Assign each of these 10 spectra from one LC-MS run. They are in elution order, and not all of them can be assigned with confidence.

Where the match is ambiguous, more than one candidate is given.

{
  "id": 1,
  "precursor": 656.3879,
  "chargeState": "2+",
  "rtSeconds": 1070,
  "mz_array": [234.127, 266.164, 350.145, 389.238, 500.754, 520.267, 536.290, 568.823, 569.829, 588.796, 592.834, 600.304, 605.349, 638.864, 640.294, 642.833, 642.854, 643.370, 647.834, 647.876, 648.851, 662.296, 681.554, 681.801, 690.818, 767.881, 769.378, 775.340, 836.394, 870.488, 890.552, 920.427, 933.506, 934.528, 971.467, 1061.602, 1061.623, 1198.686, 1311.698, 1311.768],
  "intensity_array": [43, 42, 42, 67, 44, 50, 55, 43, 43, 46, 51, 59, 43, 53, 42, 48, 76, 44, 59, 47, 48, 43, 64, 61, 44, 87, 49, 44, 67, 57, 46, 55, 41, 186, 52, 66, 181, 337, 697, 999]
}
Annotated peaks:
389.24  y3
1061.62  y9
1198.69  y10
647.88  precursor-NH3++
1311.77  precursor
Plausible peptides:
1. IHKTDSIKLEK	highly likely, 90%
Modified residues: none
Matched intensity: 39%
Bonds covered: 3 of 10

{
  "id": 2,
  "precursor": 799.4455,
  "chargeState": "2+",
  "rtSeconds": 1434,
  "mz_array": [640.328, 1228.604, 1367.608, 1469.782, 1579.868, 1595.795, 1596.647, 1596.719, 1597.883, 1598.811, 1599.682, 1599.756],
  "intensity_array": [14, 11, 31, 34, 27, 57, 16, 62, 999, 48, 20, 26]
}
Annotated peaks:
640.33  y6
1228.60  y12
1469.78  y14
1597.88  precursor
Plausible peptides:
1. KKIESSTAISTFSAK	about even, 60%

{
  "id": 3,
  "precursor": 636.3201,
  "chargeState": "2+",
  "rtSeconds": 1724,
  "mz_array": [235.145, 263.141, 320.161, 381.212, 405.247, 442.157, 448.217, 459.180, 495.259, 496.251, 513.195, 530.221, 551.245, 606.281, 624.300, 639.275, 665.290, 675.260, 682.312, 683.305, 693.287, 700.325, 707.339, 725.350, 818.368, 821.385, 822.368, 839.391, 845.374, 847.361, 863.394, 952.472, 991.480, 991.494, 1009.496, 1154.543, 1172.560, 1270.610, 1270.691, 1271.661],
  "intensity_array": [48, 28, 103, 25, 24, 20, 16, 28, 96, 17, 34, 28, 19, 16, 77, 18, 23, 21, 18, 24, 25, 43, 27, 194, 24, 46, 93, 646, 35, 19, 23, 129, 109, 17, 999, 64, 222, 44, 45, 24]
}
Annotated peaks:
381.21  y3
495.26  y4
624.30  y5
725.35  y6
839.39  y7
952.47  y8
1009.50  y9
1172.56  y10
263.14  b2
320.16  b3
606.28  y5-H2O
707.34  y6-H2O
821.39  y7-H2O
822.37  y7-NH3
991.48  y9-H2O
496.25  y9-H2O++
1154.54  y10-H2O
235.15  a2
448.22  int YGIN
Plausible peptides:
1. VYGINTENAYK	almost certain, 99%
Modified residues: none
Matched intensity: 84%
Bonds covered: 8 of 10

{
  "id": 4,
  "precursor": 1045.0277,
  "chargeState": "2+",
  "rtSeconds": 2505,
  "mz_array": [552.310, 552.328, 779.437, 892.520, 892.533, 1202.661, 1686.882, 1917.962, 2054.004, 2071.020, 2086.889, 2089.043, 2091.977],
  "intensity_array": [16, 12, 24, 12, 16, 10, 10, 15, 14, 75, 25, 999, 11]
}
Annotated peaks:
552.31  y5
779.44  y7
892.52  y8
1202.66  y10
1686.88  y14
1917.96  y17
Plausible peptides:
1. GNGSSENQLYFINLGGYKK	highly likely, 90%
Modified residues: none
Matched intensity: 7%
Bonds covered: 6 of 18

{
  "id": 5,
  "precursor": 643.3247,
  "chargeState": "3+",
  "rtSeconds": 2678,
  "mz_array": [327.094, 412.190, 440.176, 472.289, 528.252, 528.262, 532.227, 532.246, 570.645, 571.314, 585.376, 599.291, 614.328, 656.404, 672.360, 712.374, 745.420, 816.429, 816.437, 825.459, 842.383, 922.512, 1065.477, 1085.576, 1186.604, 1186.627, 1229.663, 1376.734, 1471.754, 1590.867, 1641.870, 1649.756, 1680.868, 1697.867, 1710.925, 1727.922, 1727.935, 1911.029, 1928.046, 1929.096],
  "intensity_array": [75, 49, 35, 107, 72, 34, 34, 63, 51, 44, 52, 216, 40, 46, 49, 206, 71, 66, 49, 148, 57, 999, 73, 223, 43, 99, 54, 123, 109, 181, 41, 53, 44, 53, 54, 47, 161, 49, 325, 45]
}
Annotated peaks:
528.25  y4
599.29  y5
712.37  y6
825.46  y7
922.51  y8
1085.58  y9
1186.63  y10
1471.75  y13
1641.87  y15
1680.87  y16-H2O
327.09  b4-NH3
440.18  b5-NH3
Plausible peptides:
1. DNGGIEGVTYPLLADTHR	almost certain, 99%
Modified residues: none
Matched intensity: 52%
Bonds covered: 9 of 17

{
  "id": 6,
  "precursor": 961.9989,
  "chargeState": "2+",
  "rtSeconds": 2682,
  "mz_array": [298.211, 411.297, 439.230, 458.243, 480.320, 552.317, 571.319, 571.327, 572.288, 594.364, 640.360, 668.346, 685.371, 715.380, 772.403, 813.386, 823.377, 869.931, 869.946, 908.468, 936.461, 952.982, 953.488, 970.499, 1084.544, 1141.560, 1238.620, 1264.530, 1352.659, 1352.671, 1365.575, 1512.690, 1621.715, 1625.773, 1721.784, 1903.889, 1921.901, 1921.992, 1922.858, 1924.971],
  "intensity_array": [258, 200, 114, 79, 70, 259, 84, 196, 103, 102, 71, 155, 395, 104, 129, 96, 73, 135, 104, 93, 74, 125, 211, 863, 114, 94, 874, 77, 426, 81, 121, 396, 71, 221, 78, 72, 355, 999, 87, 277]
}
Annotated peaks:
439.23  y3
552.32  y4
715.38  y5
772.40  y6
970.50  y8
1084.54  y9
1141.56  y10
1238.62  y11
1352.66  y12
1512.69  y13
1625.77  y14
813.39  y14++
869.93  y15++
298.21  b3
411.30  b4
571.33  b5
685.37  b6
953.49  b9
668.35  b6-NH3
936.46  b9-NH3
952.98  precursor-H2O++
Plausible peptides:
1. AIIIC[+57.0215]NPGNPTGYLYTR	almost certain, 99%
Modified residues: carbamidomethylation on C5
Matched intensity: 64%
Bonds covered: 12 of 16

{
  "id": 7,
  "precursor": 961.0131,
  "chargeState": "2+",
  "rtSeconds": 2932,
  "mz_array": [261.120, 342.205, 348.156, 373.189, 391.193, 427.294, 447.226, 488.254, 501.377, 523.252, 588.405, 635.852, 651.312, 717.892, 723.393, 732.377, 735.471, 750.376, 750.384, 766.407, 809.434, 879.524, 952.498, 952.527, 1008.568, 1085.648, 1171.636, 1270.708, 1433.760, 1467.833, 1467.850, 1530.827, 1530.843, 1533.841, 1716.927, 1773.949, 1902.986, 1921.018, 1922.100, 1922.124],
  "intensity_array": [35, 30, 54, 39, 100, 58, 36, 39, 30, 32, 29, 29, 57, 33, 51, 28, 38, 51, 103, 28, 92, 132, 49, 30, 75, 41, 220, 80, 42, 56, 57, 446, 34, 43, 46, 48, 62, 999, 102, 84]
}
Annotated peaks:
501.38  y4
588.41  y5
735.47  y6
879.52  y8
1008.57  y9
1171.64  y10
1270.71  y11
635.85  y11++
1433.76  y12
1530.83  y13
809.43  y14++
1716.93  y15
1773.95  y16
391.19  b4
488.25  b5
651.31  b6
750.38  b7
373.19  b4-H2O
732.38  b7-H2O
952.50  precursor-NH3++
1921.02  precursor
348.16  int SPY
447.23  int VSPY
523.25  int PYVY
Plausible peptides:
1. FGVSPYVYEGSFSLLKK	almost certain, 99%
Modified residues: none
Matched intensity: 78%
Bonds covered: 12 of 16

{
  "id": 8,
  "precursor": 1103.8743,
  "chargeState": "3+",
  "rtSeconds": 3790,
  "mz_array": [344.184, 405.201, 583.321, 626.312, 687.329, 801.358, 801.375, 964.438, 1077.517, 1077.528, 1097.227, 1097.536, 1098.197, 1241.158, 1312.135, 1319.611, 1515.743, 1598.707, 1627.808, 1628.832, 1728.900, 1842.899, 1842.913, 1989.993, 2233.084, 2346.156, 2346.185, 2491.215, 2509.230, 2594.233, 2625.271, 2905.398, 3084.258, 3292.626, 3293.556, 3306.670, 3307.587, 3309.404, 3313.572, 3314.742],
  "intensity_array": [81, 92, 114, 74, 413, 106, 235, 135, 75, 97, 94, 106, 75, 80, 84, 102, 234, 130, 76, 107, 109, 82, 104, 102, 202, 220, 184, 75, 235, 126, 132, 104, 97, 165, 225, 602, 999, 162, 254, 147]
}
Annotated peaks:
405.20  y3
687.33  y6
801.38  y7
964.44  y8
1077.52  y9
1515.74  b15
1628.83  b16
1842.91  b18
1989.99  b19
2233.08  b21
2346.16  b22
2509.23  b23
1312.14  b24++
2905.40  b27
2491.22  b23-H2O
1098.20  precursor-NH3+++
Plausible peptides:
1. TGFRPGDAADTALIELVDFNELYNPNAEEK	highly likely, 90%
Modified residues: none
Matched intensity: 36%
Bonds covered: 9 of 29

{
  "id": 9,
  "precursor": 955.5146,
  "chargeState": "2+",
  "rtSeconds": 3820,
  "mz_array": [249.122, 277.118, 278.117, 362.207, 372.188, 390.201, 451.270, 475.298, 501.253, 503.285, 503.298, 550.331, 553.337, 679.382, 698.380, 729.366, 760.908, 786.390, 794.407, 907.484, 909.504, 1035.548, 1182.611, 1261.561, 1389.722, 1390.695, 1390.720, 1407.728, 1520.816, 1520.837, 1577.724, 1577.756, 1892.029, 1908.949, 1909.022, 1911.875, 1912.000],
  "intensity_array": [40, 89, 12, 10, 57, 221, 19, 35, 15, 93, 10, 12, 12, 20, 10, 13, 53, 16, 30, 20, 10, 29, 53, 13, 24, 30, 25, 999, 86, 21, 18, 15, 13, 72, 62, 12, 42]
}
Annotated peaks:
451.27  y3
550.33  y4
679.38  y5
794.41  y6
907.48  y7
1035.55  y8
1182.61  y9
1407.73  y11
1520.82  y12
760.91  y12++
277.12  b2
390.20  b3
503.29  b4
1389.72  y11-H2O
1390.70  y11-NH3
372.19  b3-H2O
249.12  a2
362.21  a3
1390.72  y11-H2O iso1
Plausible peptides:
1. EFIIPQFQLDEVLYR	almost certain, 99%
Modified residues: none
Matched intensity: 83%
Bonds covered: 10 of 14

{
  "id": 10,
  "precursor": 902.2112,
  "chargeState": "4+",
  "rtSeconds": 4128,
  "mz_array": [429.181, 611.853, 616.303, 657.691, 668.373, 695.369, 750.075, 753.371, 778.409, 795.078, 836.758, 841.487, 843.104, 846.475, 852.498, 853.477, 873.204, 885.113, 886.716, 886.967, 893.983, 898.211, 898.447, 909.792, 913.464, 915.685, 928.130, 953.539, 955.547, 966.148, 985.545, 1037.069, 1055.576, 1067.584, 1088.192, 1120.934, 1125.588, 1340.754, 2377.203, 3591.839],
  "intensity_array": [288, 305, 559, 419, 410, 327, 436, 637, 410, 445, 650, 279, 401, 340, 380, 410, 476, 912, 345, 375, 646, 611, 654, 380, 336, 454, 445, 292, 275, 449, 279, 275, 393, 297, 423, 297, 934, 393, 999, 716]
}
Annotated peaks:
852.50  y8
953.54  y9
753.37  y13++
893.98  b16++
750.08  b20+++
885.11  b23+++
985.55  b18-NH3++
Plausible peptides:
1. LKAIDDKFLETLNDLGVTNFEM[+15.9949]ETSAIYALSK	about even, 60%

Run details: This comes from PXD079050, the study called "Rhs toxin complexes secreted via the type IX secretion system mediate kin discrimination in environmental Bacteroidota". The sample comes from Chryseobacterium nematophagum. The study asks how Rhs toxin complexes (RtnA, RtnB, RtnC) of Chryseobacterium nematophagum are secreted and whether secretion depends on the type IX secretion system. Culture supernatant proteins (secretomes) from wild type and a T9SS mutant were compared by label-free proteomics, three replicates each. Sample conditions: material: culture supernatant (secreted proteins); time: overnight culture; extract: TCA precipitation. Digest: trypsin. Tandem mass spectra were obtained on timsTOF HT.